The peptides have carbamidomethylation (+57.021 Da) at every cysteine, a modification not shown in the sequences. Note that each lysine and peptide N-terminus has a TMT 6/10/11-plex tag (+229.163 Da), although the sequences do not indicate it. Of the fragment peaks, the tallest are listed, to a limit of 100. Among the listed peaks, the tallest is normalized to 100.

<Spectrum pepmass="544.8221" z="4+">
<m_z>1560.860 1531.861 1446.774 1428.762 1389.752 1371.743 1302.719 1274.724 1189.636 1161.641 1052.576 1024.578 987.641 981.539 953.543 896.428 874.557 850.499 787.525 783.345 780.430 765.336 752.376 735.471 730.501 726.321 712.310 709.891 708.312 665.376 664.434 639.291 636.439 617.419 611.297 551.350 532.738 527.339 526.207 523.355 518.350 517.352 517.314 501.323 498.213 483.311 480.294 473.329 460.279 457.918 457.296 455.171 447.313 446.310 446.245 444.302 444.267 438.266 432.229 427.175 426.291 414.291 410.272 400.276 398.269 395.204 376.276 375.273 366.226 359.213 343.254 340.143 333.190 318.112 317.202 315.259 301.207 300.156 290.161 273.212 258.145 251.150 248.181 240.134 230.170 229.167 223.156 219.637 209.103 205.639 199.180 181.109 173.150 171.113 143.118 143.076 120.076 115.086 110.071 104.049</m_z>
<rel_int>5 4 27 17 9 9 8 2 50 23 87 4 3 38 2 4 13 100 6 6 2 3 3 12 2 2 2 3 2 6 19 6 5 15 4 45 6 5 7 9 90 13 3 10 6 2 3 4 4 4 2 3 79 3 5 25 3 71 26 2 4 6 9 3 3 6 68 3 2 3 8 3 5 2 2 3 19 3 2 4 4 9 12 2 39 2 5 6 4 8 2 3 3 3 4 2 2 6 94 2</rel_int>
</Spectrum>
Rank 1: AHLLADMAHISGLVAAK
Confidence in the match: 0.99
Modified residues: only the fixed ones
Elemental formula: C92[13C]8H168N24[15N]2O25S
Calculated monoisotopic mass: 2175.2604 Da
Backbone bonds with an ion: 16 of 16
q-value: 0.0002
Order not fixed by the main ion series: none
Peaks accounted for: imm H (110.071); internal GL-CO (143.118); internal GL (171.113); internal AH-CO (181.109); internal AH (209.103); b2++ (219.637); internal HL-CO (223.156); whole tag (230.170); internal ISG-H2O (240.134); internal HL (251.150); internal ISG (258.145); a1+ (273.212); internal LAD (300.156); b1+ (301.207); internal ADM (318.112); internal MAH (340.143); y1+ (376.276); internal HISG (395.204); a2+ (410.272); b2+ (438.266); y2+ (447.313); internal DMAH (455.171); y3-NH3+ (501.323); y3+ (518.350); a3+ (523.355); b3+ (551.350); y4+ (617.419); a4+ (636.439); b4+ (664.434); y5+ (730.501); b5+ (735.471); b13++ (780.430); y6+ (787.525); b6+ (850.499); y7+ (874.557); a7+ (953.543); b7+ (981.539); y8+ (987.641); a8+ (1024.578); b8+ (1052.576); a9+ (1161.641); b9+ (1189.636); a10+ (1274.724); b10+ (1302.719); b11-H2O+ (1371.743); b11+ (1389.752); b12-H2O+ (1428.762); b12+ (1446.774)

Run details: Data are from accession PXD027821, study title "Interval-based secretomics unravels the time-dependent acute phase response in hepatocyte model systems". The sample was prepared from Homo sapiens. Experimental condition: material: secretome (cell culture supernatant). enzyme=trypsin. Data acquired on Q Exactive.